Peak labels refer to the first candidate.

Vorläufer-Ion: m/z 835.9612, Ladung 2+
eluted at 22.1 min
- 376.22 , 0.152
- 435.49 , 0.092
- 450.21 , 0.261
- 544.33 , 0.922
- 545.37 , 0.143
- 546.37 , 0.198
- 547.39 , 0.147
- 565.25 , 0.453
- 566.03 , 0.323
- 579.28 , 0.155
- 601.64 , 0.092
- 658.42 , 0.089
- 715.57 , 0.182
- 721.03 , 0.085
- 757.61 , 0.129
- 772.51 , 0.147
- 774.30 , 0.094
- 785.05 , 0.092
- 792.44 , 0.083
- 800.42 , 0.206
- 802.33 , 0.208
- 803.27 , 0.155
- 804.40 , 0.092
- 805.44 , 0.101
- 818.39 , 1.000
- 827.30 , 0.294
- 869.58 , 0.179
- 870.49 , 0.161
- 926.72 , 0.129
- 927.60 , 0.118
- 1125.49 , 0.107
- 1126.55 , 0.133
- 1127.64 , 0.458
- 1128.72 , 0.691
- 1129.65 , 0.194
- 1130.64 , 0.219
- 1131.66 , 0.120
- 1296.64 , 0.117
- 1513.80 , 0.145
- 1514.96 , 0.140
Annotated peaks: y1 = 376.22, b4 = 544.33, b4 isotope = 545.37, y2 = 546.37, b6 or y3-17 = 658.42, y4 = 772.51, b8 = 802.33, prec-18^2 = 827.30, y5 = 869.58, b11 = 1125.49, y9 = 1127.64
Peptide call: [TMT6plex]-AAGDGGSGPPEK[Acetyl]K[TMT6plex], probability 99%
Mods: a TMT 6/10/11-plex tag on the N-terminus, acetylation on K12 and a TMT 6/10/11-plex tag on K13
Molecular formula: C66[13C]8H121N17[15N]2O24
Calculated monoisotopic mass: 1669.9041 Da
Intensity explained: 33%
Backbone bonds with an ion: 5 of 12
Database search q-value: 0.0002
Protein: E3 ubiquitin-protein ligase BRE1B (RNF40, O75150)
Protein positions: 9-21
Taxon: Homo sapiens
Order not shown by the fragments: A1-D4, G5-G8, P10-E11

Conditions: The biological source of the sample is Homo sapiens. Cell lysates digested, acetyl-lysine peptides enriched with an antibody, TMT-10plex labelled with a pooled bridge channel, analysed by LC-MS/MS on an Orbitrap Fusion. Sample conditions: material: cells; health: high grade serous ovarian cancer; extract: acetyl-lysine peptide enrichment (acetylome); multiplexed conditions: cell line pairs (platinum-sensitive and resistant), carboplatin 8 h, 24 h or vehicle, plus bridge channel. Proteins were digested with trypsin. Fragmentation: CID; instrument: Orbitrap Fusion. The fragment scans are low resolution (about ±0.5 m/z).